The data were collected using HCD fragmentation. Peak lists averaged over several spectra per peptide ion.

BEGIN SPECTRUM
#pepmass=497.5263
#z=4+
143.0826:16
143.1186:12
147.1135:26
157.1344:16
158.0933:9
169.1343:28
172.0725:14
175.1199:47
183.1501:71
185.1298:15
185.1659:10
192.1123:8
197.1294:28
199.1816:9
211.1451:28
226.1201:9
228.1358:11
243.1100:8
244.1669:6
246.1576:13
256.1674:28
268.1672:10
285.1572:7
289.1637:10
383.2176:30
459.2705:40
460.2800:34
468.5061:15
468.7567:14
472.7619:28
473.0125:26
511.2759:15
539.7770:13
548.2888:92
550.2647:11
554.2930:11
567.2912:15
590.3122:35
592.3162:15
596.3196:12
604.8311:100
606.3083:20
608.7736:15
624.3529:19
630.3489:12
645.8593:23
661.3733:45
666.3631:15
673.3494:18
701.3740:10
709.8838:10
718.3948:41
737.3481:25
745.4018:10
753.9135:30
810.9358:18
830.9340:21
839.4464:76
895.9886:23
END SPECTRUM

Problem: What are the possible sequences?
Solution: VPLGNANLIGREELQHAR (0.99)

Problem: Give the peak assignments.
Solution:
y1-NH3	158.0933
a2	169.1343
int GN	172.0725
y1	175.1199
int PL-CO	183.1501
y3++	192.1123
b2	197.1294
int PL	211.1451
int NL	228.1358
int GNA	243.1100
y2	246.1576
int PLG	268.1672
int LGN	285.1572
y3	383.2176
y17++++	472.7619
y17++++ isotope	473.0125
y4	511.2759
y9-NH3++	539.7770
y9++	548.2888
int PLGNAN	567.2912
y10-NH3++	596.3196
y10++	604.8311
y11++	661.3733
b7	666.3631
y12-NH3++	709.8838
y12++	718.3948
y13-NH3++	745.4018
y13++	753.9135
y14++	810.9358
y15-NH3++	830.9340
y15++	839.4464
y16++	895.9886